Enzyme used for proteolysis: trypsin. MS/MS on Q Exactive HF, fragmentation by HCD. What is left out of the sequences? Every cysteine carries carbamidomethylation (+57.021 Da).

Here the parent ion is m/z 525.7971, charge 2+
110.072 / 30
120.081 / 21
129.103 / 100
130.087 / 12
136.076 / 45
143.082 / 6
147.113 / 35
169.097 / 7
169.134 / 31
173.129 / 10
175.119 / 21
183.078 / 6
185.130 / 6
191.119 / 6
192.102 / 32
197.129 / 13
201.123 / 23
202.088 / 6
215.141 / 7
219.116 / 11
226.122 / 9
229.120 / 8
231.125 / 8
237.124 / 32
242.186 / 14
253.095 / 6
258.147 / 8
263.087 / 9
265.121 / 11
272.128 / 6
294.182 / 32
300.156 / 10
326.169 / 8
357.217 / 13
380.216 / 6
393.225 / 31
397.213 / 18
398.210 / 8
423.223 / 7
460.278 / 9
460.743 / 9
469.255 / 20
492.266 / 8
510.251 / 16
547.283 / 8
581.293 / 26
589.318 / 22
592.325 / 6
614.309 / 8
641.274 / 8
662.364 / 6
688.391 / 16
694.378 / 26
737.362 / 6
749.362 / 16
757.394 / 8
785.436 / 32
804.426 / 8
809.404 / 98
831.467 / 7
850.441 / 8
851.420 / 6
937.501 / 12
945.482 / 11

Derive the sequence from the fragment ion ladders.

Converting the precursor at m/z 525.7971 (2+) to neutral mass gives 1049.580 Da.

y series | from C-terminus | start H2O + H+ (19.018):
y1 147.113: +128.095 = K
y2 294.182: +147.069 = F
y3 423.223: +129.041 = E
y4 510.251: +87.028 = S
y5 581.293: +71.042 = A
y6 694.378: +113.085 = L/I
y7 809.404: +115.026 = D
y8 937.501: +128.097 = K
From the final y ion to the full peptide (MH+): 113.09 = L/I

We read the b series from the N-terminus, starting from a proton (1.007):
b2 242.186: +241.179 = a mass that would fit K + L/I
b3 357.217: +115.031 = D

The spectrum is assigned to LKDIASEFK, calculated mass 1049.576 Da. The masses do not tell L from I, so that choice is not read from the ladders.

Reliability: high, 99%
Assignments: y1 at 147.113, y2 at 294.182, y3 at 423.223, y4 at 510.251, y5 at 581.293, y6 at 694.378, y7 at 809.404, y8 at 937.501, y8++ at 469.255, b2 at 242.186, b3 at 357.217, y1-H2O at 129.103, y1-NH3 at 130.087, y8-NH3++ at 460.743, DIA internal at 300.156, F immonium at 120.081